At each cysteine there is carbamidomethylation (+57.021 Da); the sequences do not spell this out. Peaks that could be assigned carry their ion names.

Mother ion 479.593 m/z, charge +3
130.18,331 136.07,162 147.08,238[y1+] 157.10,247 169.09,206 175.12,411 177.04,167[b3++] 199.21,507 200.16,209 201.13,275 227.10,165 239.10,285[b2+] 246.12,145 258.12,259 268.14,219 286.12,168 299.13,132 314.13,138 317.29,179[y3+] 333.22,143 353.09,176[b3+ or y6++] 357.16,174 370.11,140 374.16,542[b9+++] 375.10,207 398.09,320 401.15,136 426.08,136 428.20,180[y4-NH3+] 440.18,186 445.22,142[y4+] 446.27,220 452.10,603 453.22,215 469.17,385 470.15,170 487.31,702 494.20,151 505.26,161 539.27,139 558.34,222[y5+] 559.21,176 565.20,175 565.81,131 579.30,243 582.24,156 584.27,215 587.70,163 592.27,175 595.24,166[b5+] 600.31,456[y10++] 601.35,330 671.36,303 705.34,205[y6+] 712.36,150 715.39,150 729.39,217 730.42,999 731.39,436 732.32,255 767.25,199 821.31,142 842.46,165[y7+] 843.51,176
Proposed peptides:
  THNLEHFLQGLK (0.99)
Modified residues: none
Molecular formula: C65H101N19O18
Calculated mass: 1435.7572 Da
Bonds covered: 8 of 11
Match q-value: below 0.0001
Protein match: Uncharacterized protein (Tery_1180, Q116N6)
Neutral mass: 1435.757 Da

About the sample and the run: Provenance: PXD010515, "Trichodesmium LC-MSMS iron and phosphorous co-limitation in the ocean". Species sampled: Trichodesmium erythraeum IMS101. The sample: strain: IMS101. Peptides were produced with trypsin as the protease. Note that the instrument was Orbitrap Fusion. Low-resolution MS/MS; allow 0.5 m/z on fragment masses.